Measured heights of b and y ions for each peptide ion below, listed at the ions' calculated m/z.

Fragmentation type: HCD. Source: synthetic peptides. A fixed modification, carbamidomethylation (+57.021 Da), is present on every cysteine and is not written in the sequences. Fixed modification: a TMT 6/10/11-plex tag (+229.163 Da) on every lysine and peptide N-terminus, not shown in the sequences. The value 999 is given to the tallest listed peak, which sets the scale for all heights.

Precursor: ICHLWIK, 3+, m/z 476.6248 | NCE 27
320.676	899	b3++
338.223	60	y3++
343.254	20	b1
376.276	569	y1
377.218	699	b4++
394.765	40	y4++
463.295	10	y5++
470.257	360	b5++
489.360	999	y2
503.285	140	b2
526.799	90	b6++
640.344	709	b3
675.439	899	y3
753.428	220	b4
788.523	70	y4

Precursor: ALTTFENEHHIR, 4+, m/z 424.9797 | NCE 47
175.119	350	y1
213.135	40	y3++
281.664	60	y4++
288.203	200	y2
301.207	999	b1
414.291	340	b2
425.262	300	y3
515.339	80	b3
562.321	100	y4
691.363	30	y5
805.406	30	y6
934.449	10	y7

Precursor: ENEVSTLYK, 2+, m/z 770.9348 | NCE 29
359.213	619	b1
376.276	719	y1
473.256	220	b2
539.339	699	y2
602.298	829	b3
652.423	260	y3
701.367	819	b4
753.471	380	y4
788.399	350	b5
840.503	999	y5
889.446	340	b6
939.571	599	y6
1002.531	460	b7
1165.594	420	b8
1182.657	529	y8

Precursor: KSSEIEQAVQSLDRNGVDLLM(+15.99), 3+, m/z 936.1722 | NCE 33
166.053	473	y1
279.137	347	y2
294.218	11	b1++
337.734	21	b2++
381.250	21	b3++
392.221	21	y3
445.771	263	b4++
502.313	189	b5++
507.248	21	y4
566.834	389	b6++
587.428	74	b1
630.864	904	b7++
666.382	999	b8++
715.916	410	b9++
779.946	231	b10++
823.462	63	b11++
890.535	74	b4
933.482	32	y8
937.517	53	b13++
1003.619	42	b5
1015.568	53	b14++
1048.509	53	y9
1072.589	32	b15++
1101.100	53	b16++
1132.661	84	b6
1150.634	116	b17++
1161.593	32	y10
1208.148	568	b18++
1248.625	95	y11
1260.720	53	b7
1264.690	242	b19++
1321.232	84	b20++
1331.757	63	b8
1376.684	53	y12
1430.826	32	b9
1475.752	32	y13

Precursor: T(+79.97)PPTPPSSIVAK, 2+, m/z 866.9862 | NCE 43
376.276	879	y1
411.184	719	b1
447.313	999	y2
465.795	70	y7++
514.321	430	y8++
546.381	689	y3
659.465	150	y4
661.898	90	y11++
706.337	10	b4
746.497	160	y5
833.529	140	y6
930.582	310	y7
1027.635	659	y8
1128.683	60	y9
1225.735	80	y10
1322.788	100	y11

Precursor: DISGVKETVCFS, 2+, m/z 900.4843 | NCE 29
253.118	40	y2
345.197	679	b1
413.149	120	y3
458.281	270	b2
529.834	240	b6++
545.313	150	b3
594.355	519	b7++
602.335	130	b4
644.879	759	b8++
694.414	849	b9++
701.403	150	b5
774.429	999	b10++
847.963	490	b11++
1058.661	40	b6
1099.566	90	y7
1187.704	40	b7
1198.634	20	y8
1255.655	60	y9
1288.751	40	b8
1342.687	100	y10
1387.820	50	b9
1455.771	80	y11

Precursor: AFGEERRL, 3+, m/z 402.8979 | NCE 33
132.102	20	y1
222.656	280	y3++
287.177	999	y4++
288.203	50	y2
301.207	360	b1
380.209	20	y6++
444.304	10	y3
448.276	150	b2
453.743	60	y7++
460.245	40	b6++
505.297	210	b3
634.340	190	b4
763.382	30	b5

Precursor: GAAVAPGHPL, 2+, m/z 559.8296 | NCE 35
229.155	999	y2
358.229	30	b2
366.214	50	y3
429.266	90	b3
445.756	539	b8++
494.282	30	b9++
520.288	110	y5
528.334	320	b4
591.325	20	y6
599.371	839	b5
696.424	30	b6
753.446	559	b7
761.430	50	y8
890.505	340	b8